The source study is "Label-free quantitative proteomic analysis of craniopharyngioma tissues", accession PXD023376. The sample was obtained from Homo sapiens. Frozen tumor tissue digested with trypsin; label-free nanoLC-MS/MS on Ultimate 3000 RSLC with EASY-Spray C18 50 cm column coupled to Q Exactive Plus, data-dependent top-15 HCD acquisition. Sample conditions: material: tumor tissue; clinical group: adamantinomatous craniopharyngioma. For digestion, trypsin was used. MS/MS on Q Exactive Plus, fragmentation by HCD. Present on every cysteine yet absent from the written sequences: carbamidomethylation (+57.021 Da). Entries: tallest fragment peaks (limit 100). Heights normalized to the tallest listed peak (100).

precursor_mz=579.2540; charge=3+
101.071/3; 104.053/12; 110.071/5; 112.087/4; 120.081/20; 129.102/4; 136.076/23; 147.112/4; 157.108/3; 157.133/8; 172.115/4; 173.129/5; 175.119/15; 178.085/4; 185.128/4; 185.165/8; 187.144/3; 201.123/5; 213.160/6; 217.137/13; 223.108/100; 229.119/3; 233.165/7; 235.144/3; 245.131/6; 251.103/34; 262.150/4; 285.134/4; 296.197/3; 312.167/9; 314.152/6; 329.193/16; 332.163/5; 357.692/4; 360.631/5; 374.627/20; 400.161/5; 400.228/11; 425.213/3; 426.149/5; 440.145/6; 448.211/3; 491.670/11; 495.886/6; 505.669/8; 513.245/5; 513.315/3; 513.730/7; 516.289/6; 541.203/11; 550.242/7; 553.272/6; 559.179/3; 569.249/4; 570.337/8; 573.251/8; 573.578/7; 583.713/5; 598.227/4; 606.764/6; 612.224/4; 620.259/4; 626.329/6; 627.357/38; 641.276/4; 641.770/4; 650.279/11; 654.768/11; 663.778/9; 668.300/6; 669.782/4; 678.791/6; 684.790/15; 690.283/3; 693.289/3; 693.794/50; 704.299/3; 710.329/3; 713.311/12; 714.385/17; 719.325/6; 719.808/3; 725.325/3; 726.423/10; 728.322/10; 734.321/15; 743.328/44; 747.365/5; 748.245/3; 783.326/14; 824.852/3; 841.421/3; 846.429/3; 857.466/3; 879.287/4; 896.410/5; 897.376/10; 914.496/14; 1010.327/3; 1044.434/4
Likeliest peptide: SYVSSGEMMVGGLAPGR and a calcium ion in place of two protons (+37.947 Da), position not fixed by the fragments [90%]
Taxon: Homo sapiens
Observed mass: 1734.740 Da
Peak labels:
| m/z | ion |
|---|---|
| 104.053 | imm. M |
| 112.087 | imm. R-NH3 |
| 136.076 | imm. Y |
| 157.108 | y1-H2O |
| 157.133 | int LA-CO |
| 175.119 | y1 |
| 185.128 | int LA |
| 223.108 | a2 |
| 251.103 | b2 |
| 312.167 | y3-NH3 |
| 329.193 | y3 |
| 332.163 | b3-H2O |
| 400.228 | y4 |
| 495.886 | y15 3+ |
| 513.315 | y5 |
| 550.242 | y16 3+ |
| 569.249 | y11-H2O 2+ |
| 570.337 | y6 |
| 573.251 | precursor-H2O 3+ |
| 573.578 | precursor-NH3 3+ |
| 606.764 | y12 2+ |
| 627.357 | y7 |
| 641.276 | y13-H2O 2+ |
| 641.770 | y13-NH3 2+ |
| 650.279 | y13 2+ |
| 684.790 | y14-H2O 2+ |
| 693.794 | y14 2+ |
| 726.423 | y8 |
| 734.321 | y15-H2O 2+ |
| 743.328 | y15 2+ |
| 748.245 | b7 |
| 824.852 | y16 2+ |
| 857.466 | y9 |
| 879.287 | b8 |
| 1010.327 | b9 |